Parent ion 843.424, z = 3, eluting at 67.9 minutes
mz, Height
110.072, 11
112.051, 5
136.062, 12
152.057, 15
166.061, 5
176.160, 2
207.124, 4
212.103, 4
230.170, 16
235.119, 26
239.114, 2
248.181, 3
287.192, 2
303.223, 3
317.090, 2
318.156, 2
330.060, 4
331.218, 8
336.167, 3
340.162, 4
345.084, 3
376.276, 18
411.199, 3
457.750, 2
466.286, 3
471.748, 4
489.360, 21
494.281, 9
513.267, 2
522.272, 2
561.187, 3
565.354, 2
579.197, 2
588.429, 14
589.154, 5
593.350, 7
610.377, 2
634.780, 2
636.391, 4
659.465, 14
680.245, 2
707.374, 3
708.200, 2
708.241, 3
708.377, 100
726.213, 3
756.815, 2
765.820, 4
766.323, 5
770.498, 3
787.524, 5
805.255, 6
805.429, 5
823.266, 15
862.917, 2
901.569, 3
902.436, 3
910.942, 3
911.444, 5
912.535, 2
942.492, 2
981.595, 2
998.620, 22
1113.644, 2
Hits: {"[+229.1629]-TYVDPHTY[+79.9663]EDPNQAVLK[+229.1629]": "95%"}
Mods: a TMT 6/10/11-plex tag on the N-terminus, phosphorylation on Y8 and a TMT 6/10/11-plex tag on K17 | Calculated mass: 2527.2402 Da | Matched intensity: 83% | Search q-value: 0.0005 | Protein match: Ephrin type-A receptor 2 (EPHA2, P29317) | Protein's organism: Homo sapiens | Neutral mass: 2527.250 Da | Stretches of unproven order: Y8-E9
Peak annotations:
b(4)	708.377
int PH	235.119
y(7)	998.620
y(2)	489.360
y(1)	376.276
whole tag	230.170
int PHTY[+79.9663]ED	823.266
y(4)	659.465
y(3)	588.429
Imm-H	110.072
b(2)	494.281
b(1)	331.218
b(3)	593.350
y(13)++ M+1	911.444
y(5)	787.524
b(5)	805.429
b(10)++ M+1	766.323
int TY[+79.9663]ED	589.154
b(10)++	765.820
int PNQ	340.162
b(6)++	471.748
int PH-CO	207.124
int PN	212.103
int TY[+79.9663]	345.084
y(13)-NH3++	902.436
int PHTY[+79.9663]E	708.241
int PHT	336.167
y(6)	901.569
y(5)-NH3	770.498
a(2)	466.286
a(1)	303.223
y(13)++	910.942
int PNQA	411.199
y(7)-NH3	981.595
int HT	239.114
b(6)	942.492
y(8)	1113.644
int PHTY[+79.9663]	579.197
int PHT-H2O	318.156
b(10)-H2O++	756.815
b(7)-H2O++	513.267
a(3)	565.354
int TY[+79.9663]-CO	317.090
b(8)-H2O++	634.780
b(7)++	522.272

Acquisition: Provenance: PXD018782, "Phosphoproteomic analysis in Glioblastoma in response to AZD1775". Sample species: Homo sapiens. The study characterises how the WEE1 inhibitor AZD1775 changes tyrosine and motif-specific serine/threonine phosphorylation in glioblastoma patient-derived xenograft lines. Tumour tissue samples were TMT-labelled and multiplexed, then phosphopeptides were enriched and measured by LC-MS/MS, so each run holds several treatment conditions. Recorded for this sample: strain: patient-derived xenograft line GBM22; material: glioblastoma xenograft tumour tissue; health: glioblastoma; method: TMT6plex labelling. Enzymatic digestion was performed using trypsin. Fragmentation type: HCD.